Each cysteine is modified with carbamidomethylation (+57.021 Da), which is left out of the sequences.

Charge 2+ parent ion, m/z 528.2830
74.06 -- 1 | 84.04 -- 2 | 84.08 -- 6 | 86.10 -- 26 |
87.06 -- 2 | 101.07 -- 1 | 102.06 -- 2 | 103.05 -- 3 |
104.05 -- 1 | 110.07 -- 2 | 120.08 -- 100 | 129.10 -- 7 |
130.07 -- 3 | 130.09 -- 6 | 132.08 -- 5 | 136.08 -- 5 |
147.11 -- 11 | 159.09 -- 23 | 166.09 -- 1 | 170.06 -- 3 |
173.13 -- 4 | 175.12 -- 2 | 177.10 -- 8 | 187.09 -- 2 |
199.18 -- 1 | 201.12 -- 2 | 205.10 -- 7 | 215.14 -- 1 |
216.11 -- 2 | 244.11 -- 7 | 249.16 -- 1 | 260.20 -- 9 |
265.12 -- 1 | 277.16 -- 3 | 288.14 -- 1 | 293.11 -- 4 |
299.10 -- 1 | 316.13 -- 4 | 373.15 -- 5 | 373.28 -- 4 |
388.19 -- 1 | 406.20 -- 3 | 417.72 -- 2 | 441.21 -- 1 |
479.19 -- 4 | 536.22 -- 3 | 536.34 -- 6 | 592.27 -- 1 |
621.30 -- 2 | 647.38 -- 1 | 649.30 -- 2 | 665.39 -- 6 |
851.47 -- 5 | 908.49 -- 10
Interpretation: FGWEYLLK - 99%
Modifications: none
Chemical formula: C54H74N10O12
Calculated monoisotopic mass: 1054.5488 Da
Precursor mass error: +2.5 ppm
Share of listed intensity explained: 89%
Backbone bonds with an ion: 7 of 7
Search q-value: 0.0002
Precursor neutral mass: 1054.551 Da
Identified fragments: 84.04 -> immonium E-H2O, 84.08 -> immonium K-NH3, 86.10 -> immonium L/I, 102.06 -> immonium E, 120.08 -> immonium F, 129.10 -> y(1)-H2O, 130.09 -> y(1)-NH3, 136.08 -> immonium Y, 147.11 -> y(1), 159.09 -> immonium W, 177.10 -> a(2), 187.09 -> b(2)-H2O, 205.10 -> b(2), 216.11 -> GW-CO internal, 244.11 -> GW internal, 249.16 -> YL-CO internal, 260.20 -> y(2), 265.12 -> EY-CO internal, 277.16 -> YL internal, 288.14 -> WE-CO internal, 293.11 -> EY internal, 316.13 -> WE internal, 373.15 -> GWE internal, 373.28 -> y(3), 388.19 -> EYL-H2O internal, 406.20 -> EYL internal, 417.72 -> y(6)-NH3^2+, 479.19 -> WEY internal, 536.22 -> GWEY internal, 536.34 -> y(4), 592.27 -> WEYL internal, 647.38 -> y(5)-H2O, 665.39 -> y(5), 851.47 -> y(6), 908.49 -> y(7)

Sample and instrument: The enzyme used for digestion was trypsin. The method of fragmentation was HCD.